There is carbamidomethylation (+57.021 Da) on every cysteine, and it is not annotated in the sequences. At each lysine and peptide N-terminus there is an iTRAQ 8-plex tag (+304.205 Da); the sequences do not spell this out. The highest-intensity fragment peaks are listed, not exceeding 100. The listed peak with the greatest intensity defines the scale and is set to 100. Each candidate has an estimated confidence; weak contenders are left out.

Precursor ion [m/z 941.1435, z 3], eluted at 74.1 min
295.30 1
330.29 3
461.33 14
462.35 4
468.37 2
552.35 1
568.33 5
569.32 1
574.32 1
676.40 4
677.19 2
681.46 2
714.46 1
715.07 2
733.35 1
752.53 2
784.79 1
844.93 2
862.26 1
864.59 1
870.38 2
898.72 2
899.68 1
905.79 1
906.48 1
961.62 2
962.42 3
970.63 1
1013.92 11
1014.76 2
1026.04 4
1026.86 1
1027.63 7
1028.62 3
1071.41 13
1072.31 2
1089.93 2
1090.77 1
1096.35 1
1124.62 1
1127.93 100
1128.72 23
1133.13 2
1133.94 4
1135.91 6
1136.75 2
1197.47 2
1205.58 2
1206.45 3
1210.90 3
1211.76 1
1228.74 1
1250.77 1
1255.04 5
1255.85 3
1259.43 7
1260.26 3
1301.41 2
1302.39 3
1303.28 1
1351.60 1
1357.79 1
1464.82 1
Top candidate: YGPM(ox)EEPQVIEKDLP(ox)CYL (toss-up, 55%); or YGP(ox)MEEPQVIEKDLP(ox)CYL (long shot, 15%)
Same sequence; the site is what is uncertain.
Measured neutral mass: 2820.409 Da
Annotated peaks (best match): 568.33 (y4) | 962.42 (y13++) | 676.40 (b9++) | 1013.92 (b12++ +IEK) | 1071.41 (b13++ +D) | 1127.93 (b14++ +L) | 1255.04 (b16-H2O++) | 870.38 (a5) | 569.32 (y4 M+1)

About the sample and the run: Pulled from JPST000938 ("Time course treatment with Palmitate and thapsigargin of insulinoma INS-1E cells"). Sample origin: Rattus rattus. The digest was prepared with trypsin. Recorded with CID fragmentation (instrument: LTQ Orbitrap Velos). Fragment tolerance: 0.5 m/z.